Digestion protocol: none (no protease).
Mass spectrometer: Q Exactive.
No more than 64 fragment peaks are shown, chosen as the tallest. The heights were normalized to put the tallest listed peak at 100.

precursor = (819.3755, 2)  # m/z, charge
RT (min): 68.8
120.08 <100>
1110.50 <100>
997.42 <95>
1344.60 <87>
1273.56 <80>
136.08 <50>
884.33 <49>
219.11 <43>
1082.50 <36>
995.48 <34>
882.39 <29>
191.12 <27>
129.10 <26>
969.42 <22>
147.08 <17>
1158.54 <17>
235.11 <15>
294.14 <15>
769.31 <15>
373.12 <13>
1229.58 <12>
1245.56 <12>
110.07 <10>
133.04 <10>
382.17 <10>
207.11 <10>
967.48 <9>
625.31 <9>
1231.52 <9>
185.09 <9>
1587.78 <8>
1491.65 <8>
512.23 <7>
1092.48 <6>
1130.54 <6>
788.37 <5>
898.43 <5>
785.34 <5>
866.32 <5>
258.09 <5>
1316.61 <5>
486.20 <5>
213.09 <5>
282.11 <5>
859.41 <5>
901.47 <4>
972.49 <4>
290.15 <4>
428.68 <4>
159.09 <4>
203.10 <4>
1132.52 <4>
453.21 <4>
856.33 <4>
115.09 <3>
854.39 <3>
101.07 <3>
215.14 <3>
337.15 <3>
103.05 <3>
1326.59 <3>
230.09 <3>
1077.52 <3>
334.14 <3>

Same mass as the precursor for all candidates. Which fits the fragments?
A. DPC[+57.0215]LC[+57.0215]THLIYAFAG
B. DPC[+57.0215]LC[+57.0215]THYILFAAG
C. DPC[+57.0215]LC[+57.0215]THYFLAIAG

A, that is, DPC[+57.0215]LC[+57.0215]THLIYAFAG. Matching the b and y ions to the spectrum gives 10 for A, 7 for B and 6 for C.

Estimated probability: 99%
Peak identities: 110.07 -> imm. H, 120.08 -> imm. F, 133.04 -> imm. C(cam), 136.08 -> imm. Y, 147.08 -> y2, 185.09 -> a2, 191.12 -> int(AF-CO), 207.11 -> int(YA-CO), 213.09 -> b2, 219.11 -> int(AF), 230.09 -> int(PC[+57.0215]-CO), 235.11 -> int(YA), 258.09 -> int(PC[+57.0215]), 290.15 -> int(AFA), 294.14 -> y3, 373.12 -> b3, 382.17 -> int(YAF), 453.21 -> int(YAFA), 486.20 -> b4, 512.23 -> int(LC[+57.0215]TH), 769.31 -> int(PC[+57.0215]LC[+57.0215]TH), 866.32 -> b7-H2O, 884.33 -> b7, 969.42 -> a8, 997.42 -> b8, 1082.50 -> a9, 1092.48 -> b9-H2O, 1110.50 -> b9, 1273.56 -> b10, 1316.61 -> a11, 1326.59 -> b11-H2O, 1344.60 -> b11